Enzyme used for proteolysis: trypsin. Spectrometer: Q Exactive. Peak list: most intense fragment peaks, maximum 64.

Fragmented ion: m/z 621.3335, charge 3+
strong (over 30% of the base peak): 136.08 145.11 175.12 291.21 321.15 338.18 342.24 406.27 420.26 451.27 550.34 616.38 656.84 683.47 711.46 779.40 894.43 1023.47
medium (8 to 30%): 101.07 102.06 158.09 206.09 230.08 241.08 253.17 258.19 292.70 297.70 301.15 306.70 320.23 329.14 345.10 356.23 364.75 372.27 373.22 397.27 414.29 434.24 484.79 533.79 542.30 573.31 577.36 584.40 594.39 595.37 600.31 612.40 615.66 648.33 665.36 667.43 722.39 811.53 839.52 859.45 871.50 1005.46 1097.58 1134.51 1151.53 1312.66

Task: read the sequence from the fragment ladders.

The uncharged mass of the precursor at m/z 621.3335 (3+) is 1860.979 Da.

y ions, from the C-terminus, starting at water plus a proton (19.018):
y1 175.12: +156.10 = R
y2 338.18: +163.06 = Y
y3 451.27: +113.09 = L/I
y4 550.34: +99.07 = V
y5 665.36: +115.02 = D
y6 722.39: +57.03 = G
y7 779.40: +57.01 = G
y8 894.43: +115.03 = D
y9 1023.47: +129.04 = E
y10 1151.53: +128.06 = Q
Subtract the last y ion from the whole peptide (MH+): 710.46 = an unassigned stretch

The b ions, taken from the N-terminus, build up from a proton (1.007):
b1 258.19: +257.18 = L/I with the terminal +144.10
b2 414.29: +156.10 = R
b4 612.40: +198.11 = a mass that would fit P + T
b5 711.46: +99.06 = V
b6 839.52: +128.06 = Q
b? 1312.66: +473.14 = an unassigned stretch

Putting the steps together: [iTRAQ4plex]-LR<198.11>VQEDGGDVLYR. This is not a full sequence. L = Leu or Ile.

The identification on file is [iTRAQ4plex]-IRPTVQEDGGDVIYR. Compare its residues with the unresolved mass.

- PT: calculated 198.100, observed 198.11
Whole peptide: calculated 1860.982 Da, measured 1860.979.

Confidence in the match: 99%
Interpreted peaks: 175.12 [y1 +R], 338.18 [y2 +Y], 451.27 [y3 +I], 550.34 [y4 +V], 665.36 [y5 +D], 722.39 [y6 +G], 779.40 [y7 +G], 894.43 [y8 +D], 1023.47 [y9 +E], 1151.53 [y10 +Q], 258.19 [b1 +[iTRAQ4plex]-I], 414.29 [b2 +R], 612.40 [b4 +PT], 306.70 [b4^2], 711.46 [b5 +V], 356.23 [b5^2], 839.52 [b6 +Q], 420.26 [b6^2], 484.79 [b7^2 +E], 542.30 [b8^2 +D], 1312.66 [b11 +GGD], 656.84 [b11^2], 158.09 [y1-NH3], 321.15 [y2-NH3], 434.24 [y3-NH3], 648.33 [y5-NH3], 1005.46 [y9-H2O], 1134.51 [y10-NH3], 397.27 [b2-NH3], 594.39 [b4-H2O], 595.37 [b4-NH3], 297.70 [b4-H2O^2], 533.79 [b8-NH3^2], 584.40 [a4], 683.47 [a5], 811.53 [a6], 615.66 [precursor-NH3^3], 230.08 [DGG internal], 329.14 [GGDV internal], 345.10 [DGGD internal], 101.07 [immonium Q], 102.06 [immonium E], 136.08 [immonium Y], 145.11 [intact tag]